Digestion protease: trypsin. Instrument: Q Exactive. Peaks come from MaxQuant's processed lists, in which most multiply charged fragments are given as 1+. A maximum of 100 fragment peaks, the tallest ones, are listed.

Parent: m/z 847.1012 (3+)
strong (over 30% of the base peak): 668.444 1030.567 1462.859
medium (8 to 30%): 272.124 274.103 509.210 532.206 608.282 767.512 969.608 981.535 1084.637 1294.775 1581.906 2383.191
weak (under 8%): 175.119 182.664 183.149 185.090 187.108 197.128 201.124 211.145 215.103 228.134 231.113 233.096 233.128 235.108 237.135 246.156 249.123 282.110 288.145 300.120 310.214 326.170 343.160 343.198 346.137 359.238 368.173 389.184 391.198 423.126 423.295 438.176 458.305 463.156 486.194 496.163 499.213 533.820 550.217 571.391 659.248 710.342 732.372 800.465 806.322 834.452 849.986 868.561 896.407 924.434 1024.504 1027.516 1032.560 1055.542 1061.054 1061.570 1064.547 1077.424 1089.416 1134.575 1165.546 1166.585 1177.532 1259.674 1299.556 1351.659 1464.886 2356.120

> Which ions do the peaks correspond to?
m/z 175.119: y1
m/z 246.156: y2
m/z 359.238: y3
m/z 458.305: y4
m/z 571.391: y5
m/z 668.444: y6
m/z 767.512: y7
m/z 868.561: y8
m/z 969.608: y9
m/z 1084.637: y10
m/z 1294.775: y12
m/z 1462.859: y14
m/z 800.465: y15++
m/z 849.986: y16++
m/z 1061.054: y19++
m/z 1134.575: y20++
m/z 2383.191: y21
m/z 272.124: b3
m/z 1077.424: b9
m/z 533.820: y10-H2O++
m/z 1581.906: y15-H2O
m/z 183.149: int. PI-CO
m/z 187.108: int. VD-CO
m/z 197.128: int. VP
m/z 201.124: int. TV
m/z 211.145: int. PI
m/z 215.103: int. VD
m/z 237.135: int. VH
m/z 310.214: int. VPL
m/z 326.170: int. PID
m/z 368.173: int. MVH
m/z 423.295: int. PLVL
m/z 499.213: int. MMVH

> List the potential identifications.
GVDFC[Carbamidomethyl]MMVHPAPIDTTVPLVLAR (99%)